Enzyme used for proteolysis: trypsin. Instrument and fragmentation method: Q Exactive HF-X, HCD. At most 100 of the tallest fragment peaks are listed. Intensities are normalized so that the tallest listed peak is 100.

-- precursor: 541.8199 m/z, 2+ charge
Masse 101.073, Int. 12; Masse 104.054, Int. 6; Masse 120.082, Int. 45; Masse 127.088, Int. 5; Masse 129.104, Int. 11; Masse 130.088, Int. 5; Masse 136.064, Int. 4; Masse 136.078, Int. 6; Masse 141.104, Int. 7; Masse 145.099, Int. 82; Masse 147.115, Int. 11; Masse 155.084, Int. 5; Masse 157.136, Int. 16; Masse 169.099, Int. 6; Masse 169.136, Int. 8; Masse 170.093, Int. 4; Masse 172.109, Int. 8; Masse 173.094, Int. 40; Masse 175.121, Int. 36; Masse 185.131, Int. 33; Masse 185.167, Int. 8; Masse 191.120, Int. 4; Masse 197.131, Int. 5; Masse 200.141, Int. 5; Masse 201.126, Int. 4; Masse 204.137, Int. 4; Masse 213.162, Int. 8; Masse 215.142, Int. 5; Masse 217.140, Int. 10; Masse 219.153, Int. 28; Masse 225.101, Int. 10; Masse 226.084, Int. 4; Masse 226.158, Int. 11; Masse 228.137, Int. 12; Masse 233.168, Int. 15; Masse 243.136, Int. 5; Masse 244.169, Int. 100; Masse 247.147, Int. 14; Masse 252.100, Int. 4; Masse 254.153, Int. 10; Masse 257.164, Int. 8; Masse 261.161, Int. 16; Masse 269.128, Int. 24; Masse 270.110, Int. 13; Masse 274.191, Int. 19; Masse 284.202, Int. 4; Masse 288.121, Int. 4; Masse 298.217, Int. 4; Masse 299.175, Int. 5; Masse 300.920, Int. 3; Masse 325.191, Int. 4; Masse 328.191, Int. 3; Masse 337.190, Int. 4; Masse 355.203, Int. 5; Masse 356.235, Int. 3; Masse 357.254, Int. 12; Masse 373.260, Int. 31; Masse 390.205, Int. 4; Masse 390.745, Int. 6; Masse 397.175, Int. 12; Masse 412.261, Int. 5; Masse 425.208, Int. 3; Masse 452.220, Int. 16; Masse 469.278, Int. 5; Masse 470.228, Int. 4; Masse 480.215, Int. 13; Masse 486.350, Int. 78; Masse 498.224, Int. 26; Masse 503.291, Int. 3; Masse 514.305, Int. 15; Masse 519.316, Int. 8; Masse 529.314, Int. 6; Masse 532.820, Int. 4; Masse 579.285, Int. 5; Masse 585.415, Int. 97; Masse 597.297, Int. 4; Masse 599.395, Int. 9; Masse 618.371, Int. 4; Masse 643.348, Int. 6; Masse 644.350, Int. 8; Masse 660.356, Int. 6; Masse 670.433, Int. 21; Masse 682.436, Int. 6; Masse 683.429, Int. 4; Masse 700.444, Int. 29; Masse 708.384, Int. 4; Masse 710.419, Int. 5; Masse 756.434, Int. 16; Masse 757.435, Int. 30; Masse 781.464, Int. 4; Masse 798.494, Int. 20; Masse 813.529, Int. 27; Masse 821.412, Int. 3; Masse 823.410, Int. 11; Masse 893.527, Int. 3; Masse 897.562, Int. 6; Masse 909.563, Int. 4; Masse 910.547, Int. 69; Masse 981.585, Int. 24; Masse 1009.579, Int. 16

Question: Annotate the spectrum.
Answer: a_2 (145.099), b_2-H2O (155.084), b_2 (173.094), y_1 (175.121), b_3-H2O (252.100), y_2-NH3 (257.164), b_3 (270.110), y_2 (274.191), IDV internal (328.191), y_3-NH3 (356.235), y_3 (373.260), AN[Ammonia-loss]ID internal (397.175), N[Ammonia-loss]IDV internal (425.208), a_5 (470.228), b_5-H2O (480.215), y_4 (486.350), b_5 (498.224), p-H2O++ (532.820), b_6-H2O (579.285), y_5 (585.415), b_6 (597.297), y_6-H2O (682.436), y_6 (700.444), y_7 (813.529), y_8-NH3 (893.527), y_8 (910.547), y_9 (981.585)

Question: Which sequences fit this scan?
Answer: TAN[Ammonia-loss]IDVLVVR
Estimated confidence: high, 90%